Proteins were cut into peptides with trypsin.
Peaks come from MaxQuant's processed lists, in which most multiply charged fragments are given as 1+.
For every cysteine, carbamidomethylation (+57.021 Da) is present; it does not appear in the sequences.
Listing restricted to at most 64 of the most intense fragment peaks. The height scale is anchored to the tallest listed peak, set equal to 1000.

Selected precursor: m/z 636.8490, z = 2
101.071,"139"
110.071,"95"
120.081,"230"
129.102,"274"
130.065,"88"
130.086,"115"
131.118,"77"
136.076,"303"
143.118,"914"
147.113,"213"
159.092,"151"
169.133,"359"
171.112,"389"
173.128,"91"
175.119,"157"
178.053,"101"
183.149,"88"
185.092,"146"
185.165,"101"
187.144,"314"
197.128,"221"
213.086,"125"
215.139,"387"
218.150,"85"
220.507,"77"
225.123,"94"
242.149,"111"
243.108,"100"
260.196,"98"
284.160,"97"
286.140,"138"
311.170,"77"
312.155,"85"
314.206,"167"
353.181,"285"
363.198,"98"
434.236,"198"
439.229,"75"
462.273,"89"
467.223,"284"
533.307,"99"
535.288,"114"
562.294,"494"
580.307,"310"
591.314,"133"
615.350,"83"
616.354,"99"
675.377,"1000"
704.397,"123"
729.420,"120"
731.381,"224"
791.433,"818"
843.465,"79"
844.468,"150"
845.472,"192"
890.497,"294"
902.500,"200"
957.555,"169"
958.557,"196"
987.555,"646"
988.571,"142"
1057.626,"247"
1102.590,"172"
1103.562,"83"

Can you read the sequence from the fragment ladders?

Converting the precursor at m/z 636.8490 (2+) to neutral mass gives 1271.683 Da.

We read the y series from the C-terminus, starting from water plus a proton (19.018):
y1 147.113: +128.095 = K
y2 218.150: +71.037 = A
y4 462.273: +244.123 = maybe F + P, or L/I + M; order not shown
y5 591.314: +129.041 = E
y6 704.397: +113.083 = L/I
y7 791.433: +87.036 = S
y8 890.497: +99.064 = V
y9 987.555: +97.058 = P
y10 1102.590: +115.035 = D
What remains between the final y ion and the whole peptide (MH+)? 170.10 = maybe A + V, or G + L/I; order not shown

The b series goes from the N-terminus, and its starting value is a proton (1.007):
b2 171.112: +170.105 = maybe A + V, or G + L/I; order not shown
b3 286.140: +115.028 = D

Combined: <170.105>DPVSLE<244.123>AK. These steps give only the mass of each gap. Any L could be I.

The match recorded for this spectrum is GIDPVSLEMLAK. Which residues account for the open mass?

GI weighs 170.106, for the gap of 170.105.
ML weighs 244.125, for the gap of 244.123.
Peptide mass: 1271.680 Da (calculated).

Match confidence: secure
Annotation:
147.113 y1 +K
218.150 y2 +A
462.273 y4 +ML
591.314 y5 +E
704.397 y6 +L
791.433 y7 +S
890.497 y8 +V
987.555 y9 +P
1102.590 y10 +D
171.112 b2 +GI
286.140 b3 +D
129.102 y1-H2O
130.086 y1-NH3
314.206 y3-NH3
143.118 a2
284.160 int. PVS
312.155 int. DPV